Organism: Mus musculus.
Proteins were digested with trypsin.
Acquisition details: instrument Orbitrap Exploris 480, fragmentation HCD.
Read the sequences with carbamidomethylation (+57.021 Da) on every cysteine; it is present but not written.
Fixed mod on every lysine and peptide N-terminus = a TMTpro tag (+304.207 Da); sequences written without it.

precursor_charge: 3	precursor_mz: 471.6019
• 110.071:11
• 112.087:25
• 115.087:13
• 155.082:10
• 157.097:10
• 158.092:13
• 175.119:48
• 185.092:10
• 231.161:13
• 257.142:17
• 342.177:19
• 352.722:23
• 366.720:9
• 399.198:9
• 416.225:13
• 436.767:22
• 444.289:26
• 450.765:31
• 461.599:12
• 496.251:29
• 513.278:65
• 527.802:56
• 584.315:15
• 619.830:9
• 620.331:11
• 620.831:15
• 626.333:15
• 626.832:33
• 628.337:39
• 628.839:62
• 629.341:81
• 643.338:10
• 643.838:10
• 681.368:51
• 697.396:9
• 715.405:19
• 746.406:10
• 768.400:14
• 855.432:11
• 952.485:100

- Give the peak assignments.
  112.09 imm. R-NH3
155.08 internal PG
157.10 internal PS-CO
158.09 y(1)-NH3
175.12 y(1)
185.09 internal PS
231.16 b(1)++
257.14 y(5)++
342.18 y(3)-NH3
366.72 b(4)++
399.20 y(4)-NH3
416.23 y(4)
450.77 b(6)++
496.25 y(5)-NH3
513.28 y(5)
527.80 b(8)++
584.32 y(6)
681.37 y(7)
715.41 b(4)-NH3
768.40 y(8)
855.43 y(9)
952.49 y(10)

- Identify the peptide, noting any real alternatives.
  #1 RPSSPAPGPSR (prob. 99%)

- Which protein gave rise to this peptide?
  Histone H3-like centromeric protein A (Cenpa, O35216), residues 13 to 23.